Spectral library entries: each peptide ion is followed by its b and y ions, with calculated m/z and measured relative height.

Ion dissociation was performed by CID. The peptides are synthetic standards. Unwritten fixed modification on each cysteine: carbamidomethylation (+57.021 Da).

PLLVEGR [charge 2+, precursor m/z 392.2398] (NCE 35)
(211.144,39) = b2
(232.140,12) = y2
(324.228,16) = b3
(361.183,13) = y3
(423.297,4) = b4
(460.251,32) = y4
(552.339,5) = b5
(573.336,100) = y5
(686.420,10) = y6

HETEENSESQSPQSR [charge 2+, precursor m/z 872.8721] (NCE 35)
(262.151,4) = y2
(267.109,29) = b2
(368.156,4) = b3
(487.262,66) = y4
(497.199,11) = b4
(574.294,62) = y5
(626.242,18) = b5
(702.353,11) = y6
(740.285,16) = b6
(789.385,71) = y7
(827.317,11) = b7
(918.428,21) = y8
(956.359,36) = b8
(1005.460,41) = y9
(1043.391,12) = b9
(1119.503,46) = y10
(1171.450,39) = b10
(1248.545,30) = y11
(1258.482,41) = b11
(1377.588,16) = y12
(1478.635,100) = y13
(1483.593,5) = b13
(1570.625,4) = b14
(1607.678,12) = y14

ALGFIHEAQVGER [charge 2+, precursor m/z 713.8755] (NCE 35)
(242.150,4) = b3
(304.162,1) = y2
(361.183,25) = y3
(389.218,16) = b4
(460.251,10) = y4
(463.228,26) = y8^2
(502.302,6) = b5
(519.770,12) = y9^2
(588.310,10) = y5
(593.304,9) = y10^2
(621.815,51) = y11^2
(639.361,19) = b6
(659.347,40) = y6
(678.357,9) = y12^2
(768.404,18) = b7
(788.390,50) = y7
(839.441,8) = b8
(925.449,100) = y8
(967.500,7) = b9
(1038.533,27) = y9
(1066.568,11) = b10
(1123.589,1) = b11
(1185.601,1) = y10
(1242.623,5) = y11
(1252.632,4) = b12

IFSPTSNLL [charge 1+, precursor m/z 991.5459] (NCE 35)
(348.192,1) = b3
(446.261,2) = y4
(546.292,3) = b5
(547.309,3) = y5
(633.324,7) = b6
(644.361,100) = y6
(731.393,80) = y7
(747.367,31) = b7
(860.451,91) = b8
(878.462,5) = y8

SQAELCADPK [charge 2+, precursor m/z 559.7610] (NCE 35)
(216.098,32) = b2
(244.166,40) = y2
(287.135,12) = b3
(359.193,11) = y3
(416.178,10) = b4
(416.697,2) = y7^2
(430.230,7) = y4
(452.216,1) = y8^2
(516.245,4) = y9^2
(529.262,11) = b5
(590.260,23) = y5
(689.292,5) = b6
(703.344,26) = y6
(760.329,10) = b7
(832.387,29) = y7
(875.356,58) = b8
(903.424,100) = y8

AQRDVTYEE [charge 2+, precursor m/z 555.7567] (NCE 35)
(200.103,3) = b2
(277.103,22) = y2
(336.177,3) = b6^2
(356.204,6) = b3
(417.709,6) = b7^2
(440.166,23) = y3
(456.209,13) = y7^2
(471.231,11) = b4
(482.230,98) = b8^2
(520.238,6) = y8^2
(541.214,22) = y4
(570.299,42) = b5
(640.282,4) = y5
(671.347,55) = b6
(755.309,7) = y6
(834.410,100) = b7
(911.411,12) = y7
(963.453,63) = b8

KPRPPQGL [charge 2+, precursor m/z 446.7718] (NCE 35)
(189.123,6) = y2
(226.155,4) = b2
(288.684,2) = b5^2
(352.714,19) = b6^2
(381.224,19) = b7^2
(382.256,13) = b3
(382.724,26) = y7^2
(414.235,7) = y4
(511.287,30) = y5
(576.362,7) = b5
(667.389,11) = y6
(704.420,7) = b6
(764.441,100) = y7

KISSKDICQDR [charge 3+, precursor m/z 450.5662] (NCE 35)
(175.119,4) = y1
(330.190,1) = b6^2
(346.163,3) = y5^2
(386.732,2) = b7^2
(418.204,4) = y3
(467.724,4) = y7^2
(511.240,6) = y8^2
(544.345,1) = b5
(554.756,100) = y9^2
(578.235,9) = y4
(588.290,4) = b10^2
(611.298,61) = y10^2
(691.319,4) = y5
(806.346,5) = y6
(934.441,2) = y7

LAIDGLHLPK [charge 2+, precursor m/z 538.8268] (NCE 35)
(185.128,13) = b2
(244.166,25) = y2
(298.213,3) = b3
(332.711,5) = y6^2
(357.250,20) = y3
(390.224,5) = y7^2
(413.239,11) = b4
(446.766,100) = y8^2
(470.261,4) = b5
(482.285,46) = y9^2
(494.309,14) = y4
(583.345,2) = b6
(607.393,6) = y5
(664.414,42) = y6
(720.404,26) = b7
(779.441,64) = y7
(833.488,51) = b8
(892.525,49) = y8
(930.541,3) = b9
(963.562,7) = y9

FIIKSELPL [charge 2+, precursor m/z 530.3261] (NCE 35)
(229.155,52) = y2
(261.160,18) = b2
(342.239,5) = y3
(374.244,4) = b3
(400.250,2) = y7^2
(416.252,1) = b7^2
(456.792,4) = y8^2
(464.779,27) = b8^2
(471.281,4) = y4
(502.339,5) = b4
(558.313,1) = y5
(686.408,12) = y6
(718.413,6) = b6
(799.492,66) = y7
(831.497,100) = b7